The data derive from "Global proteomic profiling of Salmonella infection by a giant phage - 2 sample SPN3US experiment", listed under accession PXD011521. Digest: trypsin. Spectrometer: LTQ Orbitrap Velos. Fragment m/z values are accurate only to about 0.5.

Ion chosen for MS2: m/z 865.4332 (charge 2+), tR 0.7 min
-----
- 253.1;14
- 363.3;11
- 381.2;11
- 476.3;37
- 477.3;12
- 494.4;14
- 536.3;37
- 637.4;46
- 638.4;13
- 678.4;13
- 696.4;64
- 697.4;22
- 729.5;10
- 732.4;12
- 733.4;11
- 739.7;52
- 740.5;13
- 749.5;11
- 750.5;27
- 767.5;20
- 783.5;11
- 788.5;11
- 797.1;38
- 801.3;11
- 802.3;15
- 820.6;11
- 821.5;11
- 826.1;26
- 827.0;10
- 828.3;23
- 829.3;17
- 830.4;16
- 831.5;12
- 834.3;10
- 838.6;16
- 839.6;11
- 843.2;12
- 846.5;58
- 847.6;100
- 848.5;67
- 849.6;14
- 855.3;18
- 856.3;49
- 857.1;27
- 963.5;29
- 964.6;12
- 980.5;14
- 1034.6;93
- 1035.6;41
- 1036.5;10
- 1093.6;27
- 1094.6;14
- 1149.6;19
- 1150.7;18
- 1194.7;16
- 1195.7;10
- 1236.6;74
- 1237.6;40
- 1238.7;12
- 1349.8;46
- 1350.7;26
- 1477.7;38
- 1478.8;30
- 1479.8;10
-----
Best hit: HDKLSDAVNLTGGTSSK, uncertain, 55%; HDKLSDAVNLTGGSSTK, outside chance, 35%
Neutral mass: 1728.852 Da
Ion assignments (top candidate): 536.3: y6; 637.4: y7; 750.5: y8; 963.5: y10; 1034.6: y11; 1149.6: y12; 1236.6: y13; 1349.8: y14; 1477.7: y15; 739.7: y15²⁺; 797.1: y16²⁺; 253.1: b2; 381.2: b3; 494.4: b4; 696.4: b6; 767.5: b7; 980.5: b9; 1093.6: b10; 1194.7: b11; 363.3: b3-H2O; 476.3: b4-H2O; 678.4: b6-H2O; 856.3: prec-H2O²⁺; 638.4: y7 13C; 697.4: b6 13C; 964.6: y10 13C; 1035.6: y11 13C; 1094.6: b10 13C; 1195.7: b11 13C; 1237.6: y13 13C; 1350.7: y14 13C; 1478.8: y15 13C